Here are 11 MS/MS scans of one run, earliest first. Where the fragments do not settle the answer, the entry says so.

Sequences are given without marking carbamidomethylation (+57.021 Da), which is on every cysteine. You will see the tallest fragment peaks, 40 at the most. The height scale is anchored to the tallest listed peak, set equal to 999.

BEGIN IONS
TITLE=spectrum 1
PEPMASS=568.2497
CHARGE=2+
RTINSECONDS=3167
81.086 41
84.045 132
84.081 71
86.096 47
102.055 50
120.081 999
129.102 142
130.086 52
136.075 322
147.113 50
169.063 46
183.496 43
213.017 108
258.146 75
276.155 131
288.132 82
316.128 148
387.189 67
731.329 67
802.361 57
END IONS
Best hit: EGFAYYEEK
Probability correct: 99%
Other contenders: none
Monoisotopic mass: 1134.4870 Da; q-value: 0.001
Peak assignments: 84.045 E-H2O immonium, 84.081 K-NH3 immonium, 102.055 a1, 120.081 F immonium, 129.102 y1-H2O, 130.086 y1-NH3, 136.075 Y immonium, 147.113 y1, 169.063 b2-H2O, 258.146 y2-H2O, 276.155 y2, 316.128 b3-H2O, 387.189 y3-H2O, 731.329 y5, 802.361 y6

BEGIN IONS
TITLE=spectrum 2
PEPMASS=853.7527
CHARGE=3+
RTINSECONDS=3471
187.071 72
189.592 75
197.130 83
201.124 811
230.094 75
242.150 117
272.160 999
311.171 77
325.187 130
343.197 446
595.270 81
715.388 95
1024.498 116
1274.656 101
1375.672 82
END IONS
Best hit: SIAAVAEGEPCVTHIGHDGAGHFVK
Probability correct: 75%
Other contenders: SIAAIAEGEPCVTHVGHDGAGHFVK [15%]
More than one peptide fits the precursor and some of the fragments.
Peak assignments for the leading candidate: 187.071 int(EG), 197.130 y3++, 201.124 b2, 242.150 int(AAV), 272.160 b3, 325.187 b4-H2O, 343.197 b4, 715.388 y7, 1024.498 y10, 1375.672 y13

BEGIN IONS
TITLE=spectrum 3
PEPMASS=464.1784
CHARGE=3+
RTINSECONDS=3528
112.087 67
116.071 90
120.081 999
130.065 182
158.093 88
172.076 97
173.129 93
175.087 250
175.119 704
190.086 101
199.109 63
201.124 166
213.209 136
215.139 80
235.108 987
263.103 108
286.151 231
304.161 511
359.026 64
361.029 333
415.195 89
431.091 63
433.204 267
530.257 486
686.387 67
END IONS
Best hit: no reliable match

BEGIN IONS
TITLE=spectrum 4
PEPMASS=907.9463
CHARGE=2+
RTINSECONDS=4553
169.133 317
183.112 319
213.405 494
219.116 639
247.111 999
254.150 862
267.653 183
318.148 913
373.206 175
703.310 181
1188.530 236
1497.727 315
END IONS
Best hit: M[+15.9949]VAPVLDEIQSENPEK
Probability correct: 90%
Other contenders: none
Monoisotopic mass: 1813.8768 Da; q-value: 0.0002
Peak assignments: 183.112 b2-CH4SO, 219.116 a2, 247.111 b2, 254.150 b3-CH4SO, 318.148 b3, 373.206 y3, 703.310 y6, 1188.530 y10, 1497.727 y13

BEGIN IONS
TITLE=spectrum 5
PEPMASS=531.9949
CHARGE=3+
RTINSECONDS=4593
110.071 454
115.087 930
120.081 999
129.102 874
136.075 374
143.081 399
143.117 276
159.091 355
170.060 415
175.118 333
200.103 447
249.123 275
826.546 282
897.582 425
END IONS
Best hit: AAGADVVIAPTLVLRK
Probability correct: 90%
Other contenders: none
Monoisotopic mass: 1592.9614 Da; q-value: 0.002
Peak assignments: 115.087 a2, 129.102 y1-H2O, 143.081 b2, 200.103 b3, 826.546 y7, 897.582 y8

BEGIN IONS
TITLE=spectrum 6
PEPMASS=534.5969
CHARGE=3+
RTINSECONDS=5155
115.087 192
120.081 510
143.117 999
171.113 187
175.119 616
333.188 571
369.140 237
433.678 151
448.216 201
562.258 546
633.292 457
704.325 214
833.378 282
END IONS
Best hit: GLEEQVIEAANDASR
Probability correct: 99%
Other contenders: none
Monoisotopic mass: 1600.7693 Da; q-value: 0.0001
Peak assignments: 143.117 a2, 171.113 b2, 175.119 y1, 333.188 y3, 448.216 y4, 562.258 y5, 633.292 y6, 704.325 y7, 833.378 y8

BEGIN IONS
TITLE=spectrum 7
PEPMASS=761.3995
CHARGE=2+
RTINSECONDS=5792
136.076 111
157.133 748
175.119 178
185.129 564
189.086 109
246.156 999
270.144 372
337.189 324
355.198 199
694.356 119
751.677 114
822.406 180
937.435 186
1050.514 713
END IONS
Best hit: AITSVLDQFSVDAR
Probability correct: 99%
Other contenders: none
Monoisotopic mass: 1520.7835 Da; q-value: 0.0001
Peak assignments: 157.133 a2, 175.119 y1, 185.129 b2, 189.086 int(TS), 246.156 y2, 355.198 b4-H2O, 694.356 y6, 822.406 y7, 937.435 y8, 1050.514 y9

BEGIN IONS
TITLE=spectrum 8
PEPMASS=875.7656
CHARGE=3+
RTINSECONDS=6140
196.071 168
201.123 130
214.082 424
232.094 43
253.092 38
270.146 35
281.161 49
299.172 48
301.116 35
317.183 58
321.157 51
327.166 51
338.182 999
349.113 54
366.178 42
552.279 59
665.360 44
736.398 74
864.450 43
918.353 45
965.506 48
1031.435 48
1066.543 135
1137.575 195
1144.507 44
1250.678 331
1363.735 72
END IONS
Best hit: GSSLSTSFNEDHILATTQAIVDYR
Probability correct: 90%
Other contenders: none
Monoisotopic mass: 2624.2718 Da; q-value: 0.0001
Peak assignments: 201.123 int(SL), 214.082 b3-H2O, 232.094 b3, 253.092 int(DH), 321.157 y2-NH3, 327.166 b4-H2O, 338.182 y2, 366.178 int(DHI), 552.279 y4, 665.360 y5, 736.398 y6, 864.450 y7, 965.506 y8, 1066.543 y9, 1137.575 y10, 1250.678 y11, 1363.735 y12

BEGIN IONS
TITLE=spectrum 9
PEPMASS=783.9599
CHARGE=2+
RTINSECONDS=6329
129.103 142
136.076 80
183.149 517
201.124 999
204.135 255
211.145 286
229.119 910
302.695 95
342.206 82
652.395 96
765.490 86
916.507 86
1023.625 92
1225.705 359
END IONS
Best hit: DLLPIVDKVIQEGK
Probability correct: 90%
Other contenders: none
Monoisotopic mass: 1565.9029 Da; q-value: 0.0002
Peak assignments: 129.103 y1-H2O, 183.149 int(LP-CO), 201.124 a2, 204.135 y2, 211.145 int(LP), 229.119 b2, 342.206 b3, 916.507 y8, 1225.705 y11

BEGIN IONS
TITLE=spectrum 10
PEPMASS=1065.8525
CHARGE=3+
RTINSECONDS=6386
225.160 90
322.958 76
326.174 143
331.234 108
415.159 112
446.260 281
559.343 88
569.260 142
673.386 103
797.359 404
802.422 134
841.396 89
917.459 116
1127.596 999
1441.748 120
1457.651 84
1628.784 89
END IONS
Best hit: VVADGGNPIFQSHMWDGSAVPLDENIDIAK
Probability correct: 90%
Other contenders: none
Monoisotopic mass: 3194.5343 Da; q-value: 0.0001
Peak assignments: 331.234 y3, 446.260 y4, 559.343 y5, 673.386 y6, 802.422 y7, 917.459 y8, 1127.596 y10, 1441.748 y14

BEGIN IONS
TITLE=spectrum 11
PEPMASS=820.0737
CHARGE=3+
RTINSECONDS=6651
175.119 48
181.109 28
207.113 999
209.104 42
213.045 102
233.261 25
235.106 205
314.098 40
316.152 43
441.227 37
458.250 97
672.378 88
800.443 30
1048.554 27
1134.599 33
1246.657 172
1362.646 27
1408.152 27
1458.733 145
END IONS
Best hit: SFESDLLAHPDPTTFQTLPWR
Probability correct: 90%
Other contenders: none
Monoisotopic mass: 2457.1965 Da; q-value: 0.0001
Peak assignments: 175.119 y1, 181.109 int(AH-CO), 207.113 a2, 209.104 int(AH), 235.106 b2, 316.152 int(SDL), 441.227 y3-NH3, 458.250 y3, 672.378 y5, 800.443 y6, 1048.554 y8, 1246.657 y10, 1458.733 y12

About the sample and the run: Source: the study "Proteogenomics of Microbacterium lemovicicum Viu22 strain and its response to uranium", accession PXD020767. The sample originates from Microbacterium sp. LEw-1055. Enzymatic digestion was performed using trypsin. MS/MS acquired on Q Exactive HF.